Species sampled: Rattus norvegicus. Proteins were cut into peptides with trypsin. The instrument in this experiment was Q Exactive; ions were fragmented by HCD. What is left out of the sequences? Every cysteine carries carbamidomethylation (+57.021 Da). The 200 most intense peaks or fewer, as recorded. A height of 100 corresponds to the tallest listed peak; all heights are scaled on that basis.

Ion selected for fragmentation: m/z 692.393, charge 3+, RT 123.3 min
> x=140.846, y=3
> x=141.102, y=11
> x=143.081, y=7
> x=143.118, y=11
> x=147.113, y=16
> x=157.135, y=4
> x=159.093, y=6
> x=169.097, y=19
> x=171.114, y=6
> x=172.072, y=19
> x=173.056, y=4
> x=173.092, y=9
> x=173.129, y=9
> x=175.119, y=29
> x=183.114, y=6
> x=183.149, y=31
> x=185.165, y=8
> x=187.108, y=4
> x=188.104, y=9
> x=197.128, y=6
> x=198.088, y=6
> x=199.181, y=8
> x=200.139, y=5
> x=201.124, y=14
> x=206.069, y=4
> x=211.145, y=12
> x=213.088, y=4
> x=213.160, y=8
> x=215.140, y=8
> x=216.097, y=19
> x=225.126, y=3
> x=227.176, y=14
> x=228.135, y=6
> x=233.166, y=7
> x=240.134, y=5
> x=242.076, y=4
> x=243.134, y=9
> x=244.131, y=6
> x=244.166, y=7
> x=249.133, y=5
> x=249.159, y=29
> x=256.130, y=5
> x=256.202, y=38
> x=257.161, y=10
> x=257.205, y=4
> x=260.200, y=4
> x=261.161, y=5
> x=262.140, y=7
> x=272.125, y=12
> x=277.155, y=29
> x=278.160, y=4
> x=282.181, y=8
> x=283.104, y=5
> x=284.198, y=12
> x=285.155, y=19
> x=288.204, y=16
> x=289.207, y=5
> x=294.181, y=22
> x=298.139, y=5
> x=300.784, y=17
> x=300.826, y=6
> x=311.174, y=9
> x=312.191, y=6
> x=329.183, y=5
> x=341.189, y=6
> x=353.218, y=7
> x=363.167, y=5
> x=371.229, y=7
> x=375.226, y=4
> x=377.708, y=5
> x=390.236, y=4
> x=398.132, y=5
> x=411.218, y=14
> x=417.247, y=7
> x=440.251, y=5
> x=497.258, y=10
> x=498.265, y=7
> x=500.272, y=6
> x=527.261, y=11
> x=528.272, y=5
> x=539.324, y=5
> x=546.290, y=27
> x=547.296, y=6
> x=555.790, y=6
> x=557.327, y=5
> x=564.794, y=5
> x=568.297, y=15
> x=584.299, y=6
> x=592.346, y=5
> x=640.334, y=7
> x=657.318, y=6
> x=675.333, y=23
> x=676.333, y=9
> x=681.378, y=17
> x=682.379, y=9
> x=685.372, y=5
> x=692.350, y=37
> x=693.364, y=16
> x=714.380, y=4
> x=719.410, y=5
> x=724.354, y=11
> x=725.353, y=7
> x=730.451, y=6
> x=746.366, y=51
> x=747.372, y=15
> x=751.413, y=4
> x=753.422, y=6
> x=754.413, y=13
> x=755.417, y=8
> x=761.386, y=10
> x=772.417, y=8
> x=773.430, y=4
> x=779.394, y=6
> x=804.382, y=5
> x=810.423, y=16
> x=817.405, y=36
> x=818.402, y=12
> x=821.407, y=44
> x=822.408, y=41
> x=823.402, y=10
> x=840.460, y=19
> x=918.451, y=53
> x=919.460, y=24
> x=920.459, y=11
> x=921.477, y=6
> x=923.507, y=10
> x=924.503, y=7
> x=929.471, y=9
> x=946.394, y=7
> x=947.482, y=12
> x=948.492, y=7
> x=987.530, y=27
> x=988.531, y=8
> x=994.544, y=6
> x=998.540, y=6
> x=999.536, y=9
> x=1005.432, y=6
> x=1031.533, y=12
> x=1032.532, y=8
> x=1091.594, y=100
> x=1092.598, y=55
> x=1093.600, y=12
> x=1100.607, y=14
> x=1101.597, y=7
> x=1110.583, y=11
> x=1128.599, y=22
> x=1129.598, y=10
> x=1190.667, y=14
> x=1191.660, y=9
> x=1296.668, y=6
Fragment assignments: 175.119 is y1 | 497.258 is y4 | 249.133 is y4(2+) | 568.297 is y5 | 681.378 is y6 | 810.423 is y7 | 923.507 is y8 | 994.544 is y9 | 1091.594 is y10 | 1190.667 is y11 | 284.198 is b2 | 371.229 is b3 | 557.327 is b5 | 772.417 is b7 | 751.413 is y14-NH3(2+) | 353.218 is b3-H2O | 440.251 is b4-H2O | 539.324 is b5-H2O | 754.413 is b7-H2O | 377.708 is b7-H2O(2+) | 143.118 is a1 | 256.202 is a2 | 282.181 is PAL internal | 311.174 is QSI-H2O internal | 329.183 is QSI internal | 257.205 is a2 13C | 682.379 is y6 13C | 755.417 is b7-H2O 13C | 924.503 is y8 13C | 1092.598 is y10 13C | 1093.600 is y10 13C2 | 1191.660 is y11 13C
First choice: K(+42.01)ISSVQSIVPALEIANAHR
Assignment confidence: 85%
Mods: acetylation on K1; Matched intensity: 26%; Precursor neutral mass: 2074.157 Da